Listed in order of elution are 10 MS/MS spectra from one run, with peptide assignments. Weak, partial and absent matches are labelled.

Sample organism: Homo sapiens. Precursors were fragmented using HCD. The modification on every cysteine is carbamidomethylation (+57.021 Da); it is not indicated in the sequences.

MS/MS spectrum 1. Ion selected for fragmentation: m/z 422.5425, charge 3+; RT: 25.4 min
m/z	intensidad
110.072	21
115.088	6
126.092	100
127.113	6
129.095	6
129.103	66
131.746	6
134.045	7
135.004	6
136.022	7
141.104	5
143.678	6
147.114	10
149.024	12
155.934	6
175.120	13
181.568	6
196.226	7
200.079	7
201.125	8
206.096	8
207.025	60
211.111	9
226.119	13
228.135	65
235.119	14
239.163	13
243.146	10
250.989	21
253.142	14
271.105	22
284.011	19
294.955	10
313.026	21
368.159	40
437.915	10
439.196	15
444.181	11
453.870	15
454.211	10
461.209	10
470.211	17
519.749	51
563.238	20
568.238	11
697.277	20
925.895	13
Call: (+42.01)-GKVNKEEAPHD, probability 98%
Precursor error: +0.7 ppm
Protein match: m7GpppN-mRNA hydrolase (DCP2, Q8IU60)
Annotated peaks:
134.045,y1
271.105,y2
368.159,y3
439.196,y4
568.238,y5
697.277,y6
470.211,y8++
519.749,y9++
228.135,b2
461.209,y8-H2O++
211.111,b2-NH3
110.072,H immonium

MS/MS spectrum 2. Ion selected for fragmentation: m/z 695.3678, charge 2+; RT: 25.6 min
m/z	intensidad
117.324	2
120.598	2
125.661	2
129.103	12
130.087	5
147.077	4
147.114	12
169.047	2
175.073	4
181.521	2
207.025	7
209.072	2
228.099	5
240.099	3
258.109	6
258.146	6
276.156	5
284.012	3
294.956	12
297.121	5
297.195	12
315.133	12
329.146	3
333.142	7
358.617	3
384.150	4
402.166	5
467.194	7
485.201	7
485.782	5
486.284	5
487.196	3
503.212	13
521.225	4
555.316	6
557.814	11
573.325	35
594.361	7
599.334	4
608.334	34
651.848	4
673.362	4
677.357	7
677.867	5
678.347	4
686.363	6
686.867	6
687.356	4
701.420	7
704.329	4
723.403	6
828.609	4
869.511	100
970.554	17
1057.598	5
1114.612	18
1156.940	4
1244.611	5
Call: SSTGSTPAKPTVEK, probability 99%
Precursor error: +4.5 ppm
Protein match: m7GpppN-mRNA hydrolase (DCP2, Q8IU60)
Annotated peaks:
147.114,y1
276.156,y2
573.325,y5
701.420,y6
869.511,y8
970.554,y9
485.782,y9++
1057.598,y10
1114.612,y11
557.814,y11++
608.334,y12++
651.848,y13++
175.073,b2
333.142,b4
521.225,b6
129.103,y1-H2O
130.087,y1-NH3
258.146,y2-H2O
555.316,y5-H2O
599.334,y12-H2O++
258.109,b3-H2O
315.133,b4-H2O
402.166,b5-H2O
503.212,b6-H2O
147.077,a2
686.363,precursor-H2O++
297.195,int(PAK)
594.361,int(PAKPTV)
486.284,y9++ isotope
686.867,precursor-H2O++ isotope

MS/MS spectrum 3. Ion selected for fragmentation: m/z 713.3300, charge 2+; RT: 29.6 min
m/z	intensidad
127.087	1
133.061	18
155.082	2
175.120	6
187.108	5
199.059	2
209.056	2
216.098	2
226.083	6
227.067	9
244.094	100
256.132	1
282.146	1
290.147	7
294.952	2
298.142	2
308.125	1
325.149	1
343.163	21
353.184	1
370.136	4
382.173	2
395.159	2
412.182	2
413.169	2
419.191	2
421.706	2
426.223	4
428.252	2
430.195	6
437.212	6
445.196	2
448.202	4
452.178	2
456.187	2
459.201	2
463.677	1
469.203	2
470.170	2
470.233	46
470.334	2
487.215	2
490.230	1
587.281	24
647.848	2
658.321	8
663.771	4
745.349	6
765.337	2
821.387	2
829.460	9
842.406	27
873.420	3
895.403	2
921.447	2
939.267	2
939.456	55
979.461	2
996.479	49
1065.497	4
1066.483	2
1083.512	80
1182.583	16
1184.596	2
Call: DQVSGPPSAPAEDR, probability 90%
Precursor error: -5.4 ppm
Protein match: Protein TFG (TFG, Q92734)
Annotated peaks:
175.120,y1
290.147,y2
419.191,y3
490.230,y4
587.281,y5
658.321,y6
745.349,y7
842.406,y8
421.706,y8++
939.456,y9
470.233,y9++
996.479,y10
1083.512,y11
1182.583,y12
244.094,b2
343.163,b3
430.195,b4
487.215,b5
921.447,y9-H2O
979.461,y10-NH3
1065.497,y11-H2O
1066.483,y11-NH3
226.083,b2-H2O
227.067,b2-NH3
325.149,b3-H2O
412.182,b4-H2O
413.169,b4-NH3
469.203,b5-H2O
821.387,b9-H2O
216.098,a2
127.087,int(GP-CO)
155.082,int(GP)
187.108,int(VS)
256.132,int(PSA)
282.146,int(PPS)
298.142,int(PAE)
353.184,int(PPSA)

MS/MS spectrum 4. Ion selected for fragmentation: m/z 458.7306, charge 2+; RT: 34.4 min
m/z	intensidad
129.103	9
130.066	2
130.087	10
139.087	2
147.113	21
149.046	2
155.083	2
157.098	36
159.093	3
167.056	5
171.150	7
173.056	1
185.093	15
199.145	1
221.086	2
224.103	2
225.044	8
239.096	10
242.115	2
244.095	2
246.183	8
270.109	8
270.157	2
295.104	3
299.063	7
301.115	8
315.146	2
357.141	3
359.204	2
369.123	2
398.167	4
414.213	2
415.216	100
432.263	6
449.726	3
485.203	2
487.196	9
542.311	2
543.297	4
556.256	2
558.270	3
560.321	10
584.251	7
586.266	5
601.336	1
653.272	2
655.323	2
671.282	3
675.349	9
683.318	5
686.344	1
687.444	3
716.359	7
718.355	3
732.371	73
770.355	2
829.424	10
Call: SPGDQWVK, probability 99%
Precursor error: +1.8 ppm
Protein match: m7GpppN-mRNA hydrolase (DCP2, Q8IU60)
Annotated peaks:
147.113,y1
246.183,y2
432.263,y3
560.321,y4
675.349,y5
732.371,y6
829.424,y7
415.216,y7++
185.093,b2
242.115,b3
357.141,b4
485.203,b5
671.282,b6
770.355,b7
129.103,y1-H2O
130.087,y1-NH3
542.311,y4-H2O
543.297,y4-NH3
224.103,b3-H2O
653.272,b6-H2O
157.098,a2
449.726,precursor-H2O++
155.083,int(PG)
173.056,int(GD)
244.095,int(DQ)
270.109,int(PGD)
301.115,int(GDQ)
315.146,int(QW)
398.167,int(PGDQ)
414.213,int(QWV)
487.196,int(GDQW)
584.251,int(PGDQW)
683.318,int(PGDQWV)
159.093,W immonium

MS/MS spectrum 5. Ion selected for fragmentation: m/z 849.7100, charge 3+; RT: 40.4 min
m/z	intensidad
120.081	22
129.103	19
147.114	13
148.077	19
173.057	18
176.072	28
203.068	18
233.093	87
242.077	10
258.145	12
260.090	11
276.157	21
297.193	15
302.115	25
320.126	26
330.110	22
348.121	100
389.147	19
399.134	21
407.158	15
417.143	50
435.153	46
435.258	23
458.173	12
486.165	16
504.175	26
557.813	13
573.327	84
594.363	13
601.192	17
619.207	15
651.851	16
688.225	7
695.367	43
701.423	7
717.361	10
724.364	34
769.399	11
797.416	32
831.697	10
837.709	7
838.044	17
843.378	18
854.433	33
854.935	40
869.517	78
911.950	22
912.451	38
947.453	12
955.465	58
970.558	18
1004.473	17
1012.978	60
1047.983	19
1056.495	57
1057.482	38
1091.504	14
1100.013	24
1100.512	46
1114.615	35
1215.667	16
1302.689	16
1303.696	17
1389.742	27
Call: SSSSSSNSNSSSSSGPNPSTSFEPIK isolated at M+1, probability 35% / SSSSSSNSN(+0.98)SSSSSGPNPSTSFEPIK, probability 10% / SSSSSSN(+0.98)SNSSSSSGPNPSTSFEPIK, probability 10%
Annotated peaks under the best match:
147.114,y1
724.364,y14++
129.103,y1-H2O
843.378,precursor-H2O+++
120.081,F immonium

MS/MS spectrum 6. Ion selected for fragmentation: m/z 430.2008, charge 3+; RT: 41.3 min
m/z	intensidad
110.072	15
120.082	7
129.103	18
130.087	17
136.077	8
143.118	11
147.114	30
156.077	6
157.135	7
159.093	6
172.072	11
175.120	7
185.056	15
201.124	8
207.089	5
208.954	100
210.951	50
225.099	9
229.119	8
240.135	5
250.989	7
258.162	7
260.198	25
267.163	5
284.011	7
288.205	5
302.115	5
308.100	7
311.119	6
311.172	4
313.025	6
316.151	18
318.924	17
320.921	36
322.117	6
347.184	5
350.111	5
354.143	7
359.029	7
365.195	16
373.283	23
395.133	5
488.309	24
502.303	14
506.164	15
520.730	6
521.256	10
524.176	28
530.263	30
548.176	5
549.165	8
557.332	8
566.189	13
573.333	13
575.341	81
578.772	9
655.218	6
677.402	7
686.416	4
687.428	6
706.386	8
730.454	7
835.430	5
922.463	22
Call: NN(+0.98)HSEMSDLLK, probability 80% / N(+0.98)NHSEMSDLLK, probability 20%
Too few site-determining ions to place the modification firmly.
Protein match: m7GpppN-mRNA hydrolase (DCP2, Q8IU60)
Annotated peaks under the best match:
147.114,y1
260.198,y2
373.283,y3
488.309,y4
575.341,y5
706.386,y6
835.430,y7
922.463,y8
530.263,y9++
129.103,y1-H2O
130.087,y1-NH3
557.332,y5-H2O
521.256,y9-H2O++
578.772,y10-H2O++
350.111,b3-NH3
566.189,b5-NH3
316.151,int(SDL)
354.143,int(HSE)
110.072,H immonium

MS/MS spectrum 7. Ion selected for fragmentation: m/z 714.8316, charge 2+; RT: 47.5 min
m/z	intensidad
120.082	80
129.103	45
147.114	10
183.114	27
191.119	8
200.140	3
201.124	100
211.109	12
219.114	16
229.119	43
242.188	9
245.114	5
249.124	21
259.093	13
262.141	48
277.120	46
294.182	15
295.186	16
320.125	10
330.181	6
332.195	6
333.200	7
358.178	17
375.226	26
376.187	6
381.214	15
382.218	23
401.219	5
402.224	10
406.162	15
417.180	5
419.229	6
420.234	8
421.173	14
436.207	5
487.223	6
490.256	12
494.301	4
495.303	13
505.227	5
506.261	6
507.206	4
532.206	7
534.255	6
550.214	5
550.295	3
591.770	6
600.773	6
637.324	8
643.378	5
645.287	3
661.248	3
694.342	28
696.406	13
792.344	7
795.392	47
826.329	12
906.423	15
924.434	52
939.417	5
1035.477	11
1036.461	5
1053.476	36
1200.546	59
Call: EVFEETGFDIKD, probability 99%
Precursor error: +2.1 ppm
Protein match: m7GpppN-mRNA hydrolase (DCP2, Q8IU60)
Annotated peaks:
262.141,y2
375.226,y3
490.256,y4
637.324,y5
694.342,y6
795.392,y7
924.434,y8
1053.476,y9
1200.546,y10
600.773,y10++
229.119,b2
376.187,b3
505.227,b4
792.344,b7
939.417,b8
245.114,y2-NH3
906.423,y8-H2O
1035.477,y9-H2O
1036.461,y9-NH3
591.770,y10-H2O++
211.109,b2-H2O
358.178,b3-H2O
487.223,b4-H2O
201.124,a2
242.188,int(IK)
249.124,int(FE-CO)
259.093,int(EE)
277.120,int(FE)
320.125,int(GFD)
406.162,int(FEE)
421.173,int(TGFD)
120.082,F immonium

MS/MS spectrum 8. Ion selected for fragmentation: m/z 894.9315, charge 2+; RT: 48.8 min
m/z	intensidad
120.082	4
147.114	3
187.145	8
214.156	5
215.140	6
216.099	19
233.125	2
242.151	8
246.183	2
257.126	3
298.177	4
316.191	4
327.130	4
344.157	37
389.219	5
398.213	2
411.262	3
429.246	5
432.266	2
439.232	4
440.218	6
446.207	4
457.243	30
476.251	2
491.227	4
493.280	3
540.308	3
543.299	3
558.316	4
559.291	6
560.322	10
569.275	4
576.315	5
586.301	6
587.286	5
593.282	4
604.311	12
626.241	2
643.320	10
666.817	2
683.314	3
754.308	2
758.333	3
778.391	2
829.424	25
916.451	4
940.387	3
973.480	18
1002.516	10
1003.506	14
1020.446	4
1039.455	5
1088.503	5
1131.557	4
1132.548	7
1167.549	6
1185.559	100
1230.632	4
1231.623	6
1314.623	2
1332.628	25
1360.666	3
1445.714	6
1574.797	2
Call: SQQLFPDGSPGDQWVK, probability 99%
Precursor error: +0.3 ppm
Protein match: m7GpppN-mRNA hydrolase (DCP2, Q8IU60)
Annotated peaks:
147.114,y1
246.183,y2
432.266,y3
560.322,y4
829.424,y7
916.451,y8
973.480,y9
1088.503,y10
1185.559,y11
593.282,y11++
1332.628,y12
666.817,y12++
1445.714,y13
216.099,b2
344.157,b3
457.243,b4
604.311,b5
543.299,y4-NH3
1167.549,y11-H2O
1314.623,y12-H2O
778.391,y14-H2O++
327.130,b3-NH3
439.232,b4-H2O
440.218,b4-NH3
586.301,b5-H2O
587.286,b5-NH3
429.246,a4
576.315,a5
214.156,int(QL-CO)
242.151,int(QL)
257.126,int(QQ)
389.219,int(QLF)
683.314,int(PGDQWV)
120.082,F immonium

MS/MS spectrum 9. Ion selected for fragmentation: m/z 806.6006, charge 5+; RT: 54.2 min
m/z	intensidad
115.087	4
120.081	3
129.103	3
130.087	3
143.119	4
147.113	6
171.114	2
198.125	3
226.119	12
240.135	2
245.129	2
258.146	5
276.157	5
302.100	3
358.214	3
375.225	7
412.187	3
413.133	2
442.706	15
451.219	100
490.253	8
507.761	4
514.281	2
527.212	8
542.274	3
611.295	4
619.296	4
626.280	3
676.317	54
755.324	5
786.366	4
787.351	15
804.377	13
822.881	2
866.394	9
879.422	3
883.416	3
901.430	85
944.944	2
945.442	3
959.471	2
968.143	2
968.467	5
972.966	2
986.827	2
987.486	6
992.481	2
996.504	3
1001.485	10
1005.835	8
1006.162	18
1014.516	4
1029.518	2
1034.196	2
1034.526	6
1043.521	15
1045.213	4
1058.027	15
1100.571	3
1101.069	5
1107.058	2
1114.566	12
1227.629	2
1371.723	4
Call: (+42.01)-MQNTPGLPQCGIRDFAKAVFSHCPFLLPQGEDVEK, probability 90%
Precursor error: +7.0 ppm
Protein match: m7GpppN-mRNA hydrolase (DCP2, Q8IU60)
Annotated peaks:
147.113,y1
276.157,y2
375.225,y3
490.253,y4
619.296,y5
676.317,y6
804.377,y7
901.430,y8
451.219,y8++
1014.516,y9
507.761,y9++
1371.723,y12
1101.069,y19++
1043.521,b27+++
129.103,y1-H2O
130.087,y1-NH3
258.146,y2-H2O
786.366,y7-H2O
787.351,y7-NH3
883.416,y8-H2O
442.706,y8-NH3++
996.504,y9-H2O
992.481,y17-H2O++
143.119,int(GL-CO)
171.114,int(GL)
198.125,int(PQ-CO)
226.119,int(PQ)
245.129,int(PF)
302.100,int(GED)
358.214,int(PFL)
412.187,int(PQGE)
527.212,int(PQGED)
626.280,int(PQGEDV)
120.081,F immonium

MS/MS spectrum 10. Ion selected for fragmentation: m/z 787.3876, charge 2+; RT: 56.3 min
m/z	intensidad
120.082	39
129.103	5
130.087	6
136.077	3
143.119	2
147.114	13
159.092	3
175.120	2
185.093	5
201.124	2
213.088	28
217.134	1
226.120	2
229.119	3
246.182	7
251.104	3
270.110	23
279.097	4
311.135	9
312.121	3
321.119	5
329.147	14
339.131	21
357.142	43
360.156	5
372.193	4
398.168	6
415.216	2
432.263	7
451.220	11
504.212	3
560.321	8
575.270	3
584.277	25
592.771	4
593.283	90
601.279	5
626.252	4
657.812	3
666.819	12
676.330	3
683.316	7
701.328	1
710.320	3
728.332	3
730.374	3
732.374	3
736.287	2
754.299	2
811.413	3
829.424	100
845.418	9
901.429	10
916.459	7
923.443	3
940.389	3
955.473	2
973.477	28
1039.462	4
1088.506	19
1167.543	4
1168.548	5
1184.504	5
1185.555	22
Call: QLFPDGSPGDQWVK, probability 99%
Precursor error: +2.2 ppm
Protein match: m7GpppN-mRNA hydrolase (DCP2, Q8IU60)
Annotated peaks:
147.114,y1
246.182,y2
432.263,y3
560.321,y4
732.374,y6
829.424,y7
415.216,y7++
916.459,y8
973.477,y9
1088.506,y10
1185.555,y11
593.283,y11++
666.819,y12++
129.103,y1-H2O
130.087,y1-NH3
811.413,y7-H2O
955.473,y9-H2O
1167.543,y11-H2O
657.812,y12-H2O++
372.193,b3-NH3
584.277,b5-NH3
728.332,b7-NH3
185.093,int(SP)
213.088,int(PD)
270.110,int(PDG)
357.142,int(PDGS)
360.156,int(FPD)
398.168,int(PGDQ)
683.316,int(PGDQWV)
120.082,F immonium
159.092,W immonium
1168.548,y11-H2O isotope